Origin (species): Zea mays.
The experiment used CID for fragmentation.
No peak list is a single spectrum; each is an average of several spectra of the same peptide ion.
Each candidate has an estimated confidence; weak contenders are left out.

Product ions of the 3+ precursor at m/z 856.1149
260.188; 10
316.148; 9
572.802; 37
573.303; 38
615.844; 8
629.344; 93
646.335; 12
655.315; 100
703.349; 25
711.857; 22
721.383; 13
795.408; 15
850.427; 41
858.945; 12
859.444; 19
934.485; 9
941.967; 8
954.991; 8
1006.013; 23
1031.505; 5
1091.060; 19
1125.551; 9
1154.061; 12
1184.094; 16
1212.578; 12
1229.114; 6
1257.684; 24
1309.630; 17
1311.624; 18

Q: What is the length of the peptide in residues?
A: 24 residues.

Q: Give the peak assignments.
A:
y2 +IK	260.188
y6	646.335
y7 +G	703.349
y8 +F	850.427
y10 +FQ	1125.551
y11 +S	1212.578
y12 +P	1309.630
y12^2+	655.315
y13^2+ +L	711.857
y17^2+	954.991
b3 +LSD	316.148
b10	1031.505
b11^2+ +L	572.802
b12 +L	1257.684
b12^2+	629.344
b14^2+ +PS	721.383
b16^2+ +FQ	858.945
b22^2+	1154.061
b11^2+ 13C	573.303
b16^2+ 13C	859.444

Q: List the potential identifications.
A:
- LSDAGLTHVHLLPSFQFGGVDDIK 99%

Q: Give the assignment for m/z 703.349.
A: The ion y7 accounts for m/z 703.349: the last 7 residues (GGVDDIK), charge 1+.

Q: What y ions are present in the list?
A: y2, y6, y7, y8, y10, y11, y12, y13 and y17.